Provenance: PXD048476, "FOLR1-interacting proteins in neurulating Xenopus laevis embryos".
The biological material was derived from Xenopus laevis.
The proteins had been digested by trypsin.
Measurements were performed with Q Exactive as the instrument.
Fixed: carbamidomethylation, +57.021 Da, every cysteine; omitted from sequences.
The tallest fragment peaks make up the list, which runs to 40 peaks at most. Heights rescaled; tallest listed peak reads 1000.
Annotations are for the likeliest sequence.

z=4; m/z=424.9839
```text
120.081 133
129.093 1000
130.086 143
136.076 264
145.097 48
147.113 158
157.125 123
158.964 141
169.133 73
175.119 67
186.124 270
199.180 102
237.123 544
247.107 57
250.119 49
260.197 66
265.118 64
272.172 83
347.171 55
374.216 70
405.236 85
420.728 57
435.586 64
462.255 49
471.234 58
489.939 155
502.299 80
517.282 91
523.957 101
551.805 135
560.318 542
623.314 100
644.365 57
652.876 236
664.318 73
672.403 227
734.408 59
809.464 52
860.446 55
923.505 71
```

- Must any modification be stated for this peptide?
  No reportable modification.

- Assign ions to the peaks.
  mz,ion
237.123,TY-CO internal
560.318,y10++
186.124,GK internal
136.076,imm(Y)
652.876,y12++
672.403,y6
147.113,y1
489.939,y13+++
130.086,y1-NH3
551.805,y10-NH3++
405.236,y7++
502.299,y4
923.505,y8
260.197,y2
265.118,TY internal
435.586,y12+++
734.408,y13++
247.107,TY-H2O internal
420.728,p-NH3++++
644.365,y12-NH3++
809.464,y7
462.255,y8++

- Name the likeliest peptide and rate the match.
  - GATYGKPVNHGINQLK [99%]

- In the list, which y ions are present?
  y1, y2, y4, y6, y7, y8, y10, y12 and y13.